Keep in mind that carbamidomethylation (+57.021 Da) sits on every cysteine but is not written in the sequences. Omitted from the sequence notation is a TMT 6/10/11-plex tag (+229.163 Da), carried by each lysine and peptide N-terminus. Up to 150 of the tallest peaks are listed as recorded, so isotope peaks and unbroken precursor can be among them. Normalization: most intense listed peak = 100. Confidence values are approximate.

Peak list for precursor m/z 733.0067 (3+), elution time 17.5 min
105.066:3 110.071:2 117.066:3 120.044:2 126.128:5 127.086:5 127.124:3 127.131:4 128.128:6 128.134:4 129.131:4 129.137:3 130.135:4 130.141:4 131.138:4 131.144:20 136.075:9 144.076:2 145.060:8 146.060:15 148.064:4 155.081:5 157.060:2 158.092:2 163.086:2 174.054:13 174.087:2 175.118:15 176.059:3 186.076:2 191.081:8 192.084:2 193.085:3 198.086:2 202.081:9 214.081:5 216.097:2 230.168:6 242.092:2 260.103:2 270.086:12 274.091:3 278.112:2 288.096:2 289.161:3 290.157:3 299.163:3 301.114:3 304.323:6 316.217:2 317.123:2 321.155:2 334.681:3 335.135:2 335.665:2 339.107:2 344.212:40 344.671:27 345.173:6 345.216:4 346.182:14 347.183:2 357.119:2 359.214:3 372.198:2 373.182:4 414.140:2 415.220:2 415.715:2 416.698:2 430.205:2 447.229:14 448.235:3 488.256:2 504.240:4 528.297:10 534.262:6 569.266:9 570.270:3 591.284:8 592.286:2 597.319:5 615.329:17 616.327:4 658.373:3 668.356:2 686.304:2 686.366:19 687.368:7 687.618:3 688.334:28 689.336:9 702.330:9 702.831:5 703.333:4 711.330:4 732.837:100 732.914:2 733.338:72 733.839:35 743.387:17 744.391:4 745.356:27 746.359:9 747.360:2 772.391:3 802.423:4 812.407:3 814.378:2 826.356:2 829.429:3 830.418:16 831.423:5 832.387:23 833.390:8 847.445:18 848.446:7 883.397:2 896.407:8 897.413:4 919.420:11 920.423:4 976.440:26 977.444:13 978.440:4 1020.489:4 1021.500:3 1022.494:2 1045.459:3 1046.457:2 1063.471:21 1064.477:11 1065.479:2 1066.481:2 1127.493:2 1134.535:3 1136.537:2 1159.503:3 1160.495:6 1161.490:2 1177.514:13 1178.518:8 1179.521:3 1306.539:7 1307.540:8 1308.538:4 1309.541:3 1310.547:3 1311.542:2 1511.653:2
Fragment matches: 175.118 y1 +R, 289.161 y2 +N, 346.182 y3 +G, 447.229 y4 +T, 534.262 y5 +S, 591.284 y6 +G, 688.334 y7 +P, 344.671 y7^2, 745.356 y8 +G, 373.182 y8^2, 832.387 y9 +S, 416.698 y9^2, 919.420 y10 +S, 976.440 y11 +G, 1063.471 y12 +S, 1177.514 y13 +N, 1511.653 y16 +GSW(+3.99), 344.212 b1 +N, 528.297 b3 +PS, 615.329 b4 +S, 686.366 b5 +A, 743.387 b6 +G, 830.418 b7 +S, 1020.489 b8 +W(+3.99), 1134.535 b9 +N, 158.092 y1-17, 430.205 y4-17, 335.665 y7-18^2, 814.378 y9-18, 1045.459 y12-18, 1159.503 y13-18, 1160.495 y13-17, 826.356 y18-18^2, 597.319 b4-18, 668.356 b5-18, 812.407 b7-18, 316.217 a1, 658.373 a5, 802.423 a7, 117.066 GS-28 internal, 127.086 GP-28 internal, 145.060 GS internal, 155.081 GP internal, 174.087 NS-28 internal, 198.086 SAG-18 internal, 202.081 NS internal, 216.097 SAG internal, 260.103 SW(+3.99)-18 internal, 278.112 SW(+3.99) internal, 317.123 GSW(+3.99)-18 internal, 335.135 GSW(+3.99) internal, 230.168 tag ion, 126.128 reporter ion, 127.124 reporter ion, 127.131 reporter ion, 128.128 reporter ion, 128.134 reporter ion, 129.131 reporter ion, 129.137 reporter ion, 130.135 reporter ion, 130.141 reporter ion, 131.138 reporter ion, 131.144 reporter ion, 345.173 y7^2+i, 345.216 b1+i, 347.183 y3+i, 448.235 y4+i, 592.286 y6+i, 616.327 b4+i, 687.368 b5+i, 689.336 y7+i, 744.391 b6+i, 746.359 y8+i, 747.360 y8+2i, 831.423 b7+i, 833.390 y9+i, 920.423 y10+i, 977.444 y11+i, 978.440 y11+2i, 1021.500 b8+i, 1022.494 b8+2i, 1046.457 y12-18+i, 1064.477 y12+i, 1065.479 y12+2i, 1066.481 y12+3i, 1161.490 y13-17+i, 1178.518 y13+i, 1179.521 y13+2i
Potential peptides: {"NPSSAGSW(+3.99)NSGSSGPGSTGNR": 0.90}
Chemical formula: C84[13C]4H138N29[15N]O36; Monoisotopic mass: 2195.9995 Da; Bond coverage: 19 of 20; Protein: Fibrinogen alpha chain (FGA, P02671); Residues: 288-308; Organism: Homo sapiens; Precursor neutral mass: 2195.998 Da; Order not fixed by the main ion series: P2-S3

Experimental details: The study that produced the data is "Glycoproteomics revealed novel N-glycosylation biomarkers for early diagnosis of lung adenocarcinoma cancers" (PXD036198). This one is from Homo sapiens. The study asked whether plasma protein N-glycosylation sites can serve as biomarkers for early diagnosis of lung adenocarcinoma. Plasma from stage I lung adenocarcinoma patients and healthy controls was TMT-labelled, enriched for N-glycopeptides and analysed by LC-MS/MS. Only a few fraction runs of one multiplexed set are deposited here. Sample details: material: blood plasma; extract: HILIC-enriched N-glycopeptides, deglycosylated with PNGase F; mixed groups: stage I lung adenocarcinoma and healthy controls. Digest: trypsin. Note that the data were acquired on Q Exactive HF with HCD fragmentation.